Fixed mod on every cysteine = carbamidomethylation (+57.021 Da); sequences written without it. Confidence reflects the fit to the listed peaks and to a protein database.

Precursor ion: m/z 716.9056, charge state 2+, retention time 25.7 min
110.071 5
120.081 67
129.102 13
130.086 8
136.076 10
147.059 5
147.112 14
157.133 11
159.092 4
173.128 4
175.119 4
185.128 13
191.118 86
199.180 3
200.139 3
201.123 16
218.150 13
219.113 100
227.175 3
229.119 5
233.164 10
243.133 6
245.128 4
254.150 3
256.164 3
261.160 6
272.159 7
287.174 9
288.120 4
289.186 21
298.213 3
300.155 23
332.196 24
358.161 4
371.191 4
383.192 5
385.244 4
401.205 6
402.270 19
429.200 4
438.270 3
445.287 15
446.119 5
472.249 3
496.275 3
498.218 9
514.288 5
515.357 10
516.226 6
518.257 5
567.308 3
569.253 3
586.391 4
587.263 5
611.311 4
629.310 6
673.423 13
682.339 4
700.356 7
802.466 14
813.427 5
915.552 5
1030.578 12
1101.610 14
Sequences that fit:
  AFIADLESALLAAK: near certain
Chemical formula: C66H109N15O20; Explained intensity: 80%; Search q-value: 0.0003; Stretches of unproven order: A1-F2
What each peak is: b2 at 219.11; a2 at 191.12; Imm-F at 120.08; b3 at 332.20; IAD internal at 300.16; y3 at 289.19; y4 at 402.27; y2-NH3 at 201.12; y11 at 1101.61; y1 at 147.11; y8 at 802.47; y2 at 218.15; IA internal at 185.13; y7 at 673.42; y1-H2O at 129.10; y10 at 1030.58; IA-CO internal at 157.13; FI-CO internal at 233.16; y5 at 515.36; y1-NH3 at 130.09; y3-NH3 at 272.16; LE internal at 243.13; LESA internal at 401.21; FI internal at 261.16; DL internal at 229.12; y9 at 915.55; b5 at 518.26; DLE internal at 358.16; y6 at 586.39; y4-NH3 at 385.24; ESA internal at 288.12; ADLE internal at 429.20; LL internal at 227.18; LAA internal at 256.16; ALL internal at 298.21; LL-CO internal at 199.18; y2-H2O at 200.14

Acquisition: Protein digestion was performed with trypsin. Fragmentation by HCD; spectra measured on Q Exactive.